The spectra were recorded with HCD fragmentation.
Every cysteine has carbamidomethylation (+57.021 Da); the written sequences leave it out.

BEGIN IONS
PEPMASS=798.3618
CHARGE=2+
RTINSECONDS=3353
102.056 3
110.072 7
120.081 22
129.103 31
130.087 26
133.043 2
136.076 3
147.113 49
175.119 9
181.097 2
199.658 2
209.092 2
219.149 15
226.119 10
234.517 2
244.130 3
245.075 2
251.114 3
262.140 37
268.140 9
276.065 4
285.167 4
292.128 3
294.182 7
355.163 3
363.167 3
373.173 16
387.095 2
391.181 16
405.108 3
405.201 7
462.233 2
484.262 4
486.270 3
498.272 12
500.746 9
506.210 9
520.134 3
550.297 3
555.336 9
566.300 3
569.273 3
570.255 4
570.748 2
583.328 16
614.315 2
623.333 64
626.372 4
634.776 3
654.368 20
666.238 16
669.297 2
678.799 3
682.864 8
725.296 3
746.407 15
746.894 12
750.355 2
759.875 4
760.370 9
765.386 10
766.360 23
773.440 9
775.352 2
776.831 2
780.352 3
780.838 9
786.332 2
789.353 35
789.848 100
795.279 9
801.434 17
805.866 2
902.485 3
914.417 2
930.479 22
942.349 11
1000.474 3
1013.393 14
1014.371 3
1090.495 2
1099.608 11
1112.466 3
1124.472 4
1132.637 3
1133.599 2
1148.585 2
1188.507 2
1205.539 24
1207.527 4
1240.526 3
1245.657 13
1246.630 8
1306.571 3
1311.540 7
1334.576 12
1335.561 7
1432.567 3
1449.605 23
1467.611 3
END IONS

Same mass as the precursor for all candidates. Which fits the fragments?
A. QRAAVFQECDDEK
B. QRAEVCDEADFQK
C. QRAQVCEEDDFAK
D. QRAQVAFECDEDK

Final answer: D, QRAQVAFECDEDK.

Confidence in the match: almost certain
What each peak is: y1 = 147.113, y2 = 262.140, y3 = 391.181, y4 = 506.210, y5 = 666.238, y6 = 795.279, y7 = 942.349, y8 = 1013.393, y9 = 1112.466, y10 = 1240.526, y11 = 1311.540, b2 = 285.167, b4 = 484.262, b5 = 583.328, b6 = 654.368, b7 = 801.434, b8 = 930.479, b9 = 1090.495, b10 = 1205.539, b11 = 1334.576, b12 = 1449.605, b12(2+) = 725.296, y1-H2O = 129.103, y1-NH3 = 130.087, y2-H2O = 244.130, y3-H2O = 373.173, b2-NH3 = 268.140, b5-NH3 = 566.300, b10-NH3 = 1188.507, b12-NH3 = 1432.567, a5 = 555.336, a6 = 626.372, a7 = 773.440, a8 = 902.485, precursor-H2O(2+) = 789.353, precursor-NH3(2+) = 789.848, int(DE) = 245.075, int(CD) = 276.065, int(ECD-H2O) = 387.095, int(ECD) = 405.108, int(CDED) = 520.134, immonium E = 102.056, immonium F = 120.081, immonium C(cam) = 133.043